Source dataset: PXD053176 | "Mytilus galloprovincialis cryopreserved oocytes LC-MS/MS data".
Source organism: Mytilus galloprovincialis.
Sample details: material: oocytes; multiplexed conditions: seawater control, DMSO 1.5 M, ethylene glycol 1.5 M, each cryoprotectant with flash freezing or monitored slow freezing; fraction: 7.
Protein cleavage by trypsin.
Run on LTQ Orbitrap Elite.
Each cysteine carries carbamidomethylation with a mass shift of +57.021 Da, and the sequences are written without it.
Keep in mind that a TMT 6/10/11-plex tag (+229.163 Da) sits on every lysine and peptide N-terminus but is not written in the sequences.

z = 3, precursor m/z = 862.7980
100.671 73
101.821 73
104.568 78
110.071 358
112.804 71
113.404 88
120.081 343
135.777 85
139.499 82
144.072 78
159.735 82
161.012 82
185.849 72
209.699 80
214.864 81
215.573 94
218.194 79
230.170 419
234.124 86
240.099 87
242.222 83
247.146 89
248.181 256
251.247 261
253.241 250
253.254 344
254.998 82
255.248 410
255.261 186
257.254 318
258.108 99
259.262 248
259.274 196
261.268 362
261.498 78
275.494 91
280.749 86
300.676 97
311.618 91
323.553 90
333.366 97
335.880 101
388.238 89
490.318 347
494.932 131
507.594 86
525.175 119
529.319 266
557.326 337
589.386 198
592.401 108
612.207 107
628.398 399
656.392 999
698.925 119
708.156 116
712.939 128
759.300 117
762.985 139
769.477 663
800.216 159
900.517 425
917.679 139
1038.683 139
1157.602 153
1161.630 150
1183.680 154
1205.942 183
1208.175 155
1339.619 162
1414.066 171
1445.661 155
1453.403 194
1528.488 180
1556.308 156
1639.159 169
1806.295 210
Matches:
#1 GNVGVIMFNFGEQEFVVNK: high
Modified residues: only the fixed ones | Elemental formula: C113[13C]8H186N26[15N]2O32S | Calculated mass: 2585.3718 Da | Cleavages seen: 7 of 18 | Observed mass: 2585.372 Da | Order not fixed by the main ion series: G1-G4, F8-N9, F10-V16, N18-K19
Annotation: Imm-F (120.081) | cleaved tag (230.170) | y2 (490.318) | b4 (557.326) | y3 (589.386) | a5 (628.398) | b5 (656.392) | b6 (769.477) | b7 (900.517) | b9 (1161.630)